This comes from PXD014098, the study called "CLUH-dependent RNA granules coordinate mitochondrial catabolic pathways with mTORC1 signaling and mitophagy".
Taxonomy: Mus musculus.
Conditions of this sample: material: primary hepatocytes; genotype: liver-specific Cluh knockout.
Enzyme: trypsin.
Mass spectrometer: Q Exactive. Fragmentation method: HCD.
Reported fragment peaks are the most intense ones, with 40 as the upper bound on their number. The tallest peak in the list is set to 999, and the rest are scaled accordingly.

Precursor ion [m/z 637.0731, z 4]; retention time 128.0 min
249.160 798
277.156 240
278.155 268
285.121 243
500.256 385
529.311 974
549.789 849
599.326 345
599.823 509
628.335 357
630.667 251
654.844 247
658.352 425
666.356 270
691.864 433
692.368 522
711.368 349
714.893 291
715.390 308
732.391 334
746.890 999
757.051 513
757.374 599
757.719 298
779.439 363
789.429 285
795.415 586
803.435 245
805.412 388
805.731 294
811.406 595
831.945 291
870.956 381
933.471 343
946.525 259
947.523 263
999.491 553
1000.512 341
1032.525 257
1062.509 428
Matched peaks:
y5	529.311
y6	658.352
y7	795.415
y9	999.491
y9^2	500.256
y10^2	549.789
y11^2	599.326
y13^2	691.864
y20^3	757.051
y21^3	811.406
b2	277.156
b7	933.471
b8	1062.509
y12-NH3^2	654.844
a2	249.160
y11^2 M+1	599.823
y13^2 M+1	692.368
Call: LYERLEEETGQVVGFHQ[+0.9840]PGSIR
Match probability: 0.99
Competing matches: none
PTMs: deamidation on Q17; Formula: C112H173N31O37; Monoisotopic mass: 2544.2609 Da; Error: +1.0 ppm; Intensity explained: 52%; Cleavages seen: 11 of 21; Neutral mass: 2544.263 Da; Residues the ladder does not order: E3-E7, G10-Q11, G14-F15, P18-R22